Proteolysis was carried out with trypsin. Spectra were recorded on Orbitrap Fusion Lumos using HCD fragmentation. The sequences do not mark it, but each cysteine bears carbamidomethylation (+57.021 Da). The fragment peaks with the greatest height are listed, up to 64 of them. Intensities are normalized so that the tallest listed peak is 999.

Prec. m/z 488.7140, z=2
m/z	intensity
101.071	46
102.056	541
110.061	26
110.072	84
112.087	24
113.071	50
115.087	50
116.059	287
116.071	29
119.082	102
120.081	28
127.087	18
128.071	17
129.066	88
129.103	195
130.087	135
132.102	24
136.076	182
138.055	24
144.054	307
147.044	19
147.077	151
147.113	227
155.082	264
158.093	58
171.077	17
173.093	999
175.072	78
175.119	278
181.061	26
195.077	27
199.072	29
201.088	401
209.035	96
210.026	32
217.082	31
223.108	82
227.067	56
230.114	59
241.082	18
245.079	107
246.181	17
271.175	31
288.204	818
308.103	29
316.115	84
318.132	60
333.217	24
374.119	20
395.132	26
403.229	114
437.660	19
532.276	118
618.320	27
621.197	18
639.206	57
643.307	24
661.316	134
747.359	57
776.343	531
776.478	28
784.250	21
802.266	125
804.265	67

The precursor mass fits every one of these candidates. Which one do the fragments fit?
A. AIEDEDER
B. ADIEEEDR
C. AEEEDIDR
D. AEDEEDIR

D, which is AEDEEDIR.

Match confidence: near certain
Identified fragments: [(102.056, "imm. E"), (112.087, "imm. R-NH3"), (158.093, "y1-NH3"), (173.093, "a2"), (175.119, "y1"), (201.088, "b2"), (217.082, "int(ED-CO)"), (227.067, "int(ED-H2O)"), (245.079, "int(ED)"), (271.175, "y2-NH3"), (288.204, "y2"), (316.115, "b3"), (374.119, "int(EDE)"), (403.229, "y3"), (532.276, "y4"), (643.307, "y5-H2O"), (661.316, "y5"), (776.343, "y6")]